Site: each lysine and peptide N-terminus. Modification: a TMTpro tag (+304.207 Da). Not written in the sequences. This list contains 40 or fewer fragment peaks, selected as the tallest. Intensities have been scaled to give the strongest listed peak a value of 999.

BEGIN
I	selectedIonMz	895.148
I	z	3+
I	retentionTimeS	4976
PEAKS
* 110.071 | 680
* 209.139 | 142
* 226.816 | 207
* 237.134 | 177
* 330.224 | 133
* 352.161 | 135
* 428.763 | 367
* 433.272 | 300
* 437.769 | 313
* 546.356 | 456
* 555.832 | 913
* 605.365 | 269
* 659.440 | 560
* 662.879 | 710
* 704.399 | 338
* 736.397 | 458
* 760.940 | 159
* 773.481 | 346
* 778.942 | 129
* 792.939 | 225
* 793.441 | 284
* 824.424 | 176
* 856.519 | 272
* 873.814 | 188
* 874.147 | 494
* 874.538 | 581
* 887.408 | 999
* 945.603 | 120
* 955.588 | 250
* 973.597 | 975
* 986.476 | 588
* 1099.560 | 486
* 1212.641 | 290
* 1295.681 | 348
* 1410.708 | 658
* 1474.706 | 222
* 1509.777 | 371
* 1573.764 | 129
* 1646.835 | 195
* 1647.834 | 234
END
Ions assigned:
y7 887.41
y8 986.48
y9 1099.56
y10 1212.64
y12 1474.71
y13 1573.76
b1 433.27
b2 546.36
b3 659.44
b4 773.48
b5 874.54
b6 973.60
b7^2+ 555.83
b8^2+ 605.37
b9^2+ 662.88
b10^2+ 736.40
b11^2+ 792.94
y11-CH4SO 1295.68
y12-CH4SO 1410.71
y13-CH4SO 1509.78
y14-CH4SO 1646.84
b5-H2O 856.52
b6-H2O 955.59
a6 945.60
prec-CH4SO^3+ 873.81
int. VH-CO 209.14
int. VH 237.13
int. HVD 352.16
H immonium 110.07
b11^2+ isotope 793.44
prec-CH4SO^3+ isotope 874.15
y14-CH4SO isotope 1647.83
Top candidate: QLINTVHVDM(ox)LIVPLRDEEE
Match confidence: 0.99
Calculated monoisotopic mass: 2682.4223 Da
Intensity explained: 88%
Neutral mass: 2682.422 Da
Order not shown by the fragments: P14-E20

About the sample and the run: The protease used was trypsin. Acquisition was done on Orbitrap Fusion Lumos.